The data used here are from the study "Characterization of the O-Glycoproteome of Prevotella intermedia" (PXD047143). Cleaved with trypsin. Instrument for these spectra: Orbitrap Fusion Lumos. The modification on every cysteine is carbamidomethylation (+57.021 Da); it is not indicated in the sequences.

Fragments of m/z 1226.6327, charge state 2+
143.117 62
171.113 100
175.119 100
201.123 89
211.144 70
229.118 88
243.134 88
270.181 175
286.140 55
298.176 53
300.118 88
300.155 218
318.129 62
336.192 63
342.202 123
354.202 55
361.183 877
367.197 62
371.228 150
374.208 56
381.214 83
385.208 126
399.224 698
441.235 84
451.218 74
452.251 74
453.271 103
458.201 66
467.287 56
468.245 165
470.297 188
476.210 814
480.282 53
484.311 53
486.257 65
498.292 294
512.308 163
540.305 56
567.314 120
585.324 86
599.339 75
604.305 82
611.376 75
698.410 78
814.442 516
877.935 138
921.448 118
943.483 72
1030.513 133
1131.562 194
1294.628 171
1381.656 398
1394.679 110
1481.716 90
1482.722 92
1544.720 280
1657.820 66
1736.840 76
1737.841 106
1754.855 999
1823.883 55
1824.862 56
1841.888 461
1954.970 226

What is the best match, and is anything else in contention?
VGIEVLSPIYSYTSEPIKN[Deamidated]GER
Estimated confidence: firm

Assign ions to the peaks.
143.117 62 int GI-CO
171.113 100 int GI
175.119 100 y(1)
201.123 89 int LS
211.144 70 int PI
229.118 88 int EV
243.134 88 int IE
270.181 175 b(3)
286.140 55 unassigned
298.176 53 int LSP
300.118 88 int TSE-H2O
300.155 218 int GIE
318.129 62 int TSE
336.192 63 unassigned
342.202 123 int IEV
354.202 55 unassigned
361.183 877 y(3)
367.197 62 unassigned
371.228 150 a(4)
374.208 56 int PIY
381.214 83 b(4)-H2O
385.208 126 unassigned
399.224 698 b(4)
441.235 84 unassigned
451.218 74 unassigned
452.251 74 unassigned
453.271 103 unassigned
458.201 66 y(4)-H2O
467.287 56 unassigned
468.245 165 unassigned
470.297 188 a(5)
476.210 814 y(4)
480.282 53 b(5)-H2O
484.311 53 unassigned
486.257 65 unassigned
498.292 294 b(5)
512.308 163 unassigned
540.305 56 unassigned
567.314 120 unassigned
585.324 86 unassigned
599.339 75 unassigned
604.305 82 y(5)
611.376 75 b(6)
698.410 78 b(7)
814.442 516 y(7)
877.935 138 y(15)^2
921.448 118 y(16)^2
943.483 72 y(8)
1030.513 133 y(9)
1131.562 194 y(10)
1294.628 171 y(11)
1381.656 398 y(12)
1394.679 110 unassigned
1481.716 90 unassigned
1482.722 92 unassigned
1544.720 280 y(13)
1657.820 66 unassigned
1736.840 76 y(15)-H2O
1737.841 106 y(15)-NH3
1754.855 999 y(15)
1823.883 55 y(16)-H2O
1824.862 56 y(16)-NH3
1841.888 461 y(16)
1954.970 226 y(17)

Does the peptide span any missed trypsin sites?
1, on the C-terminal side of K18.

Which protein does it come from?
Uncharacterized protein (CTM46_04825, A0A2D3LJU3), residues 100 to 121 (not unique: other genes encoding it, 8).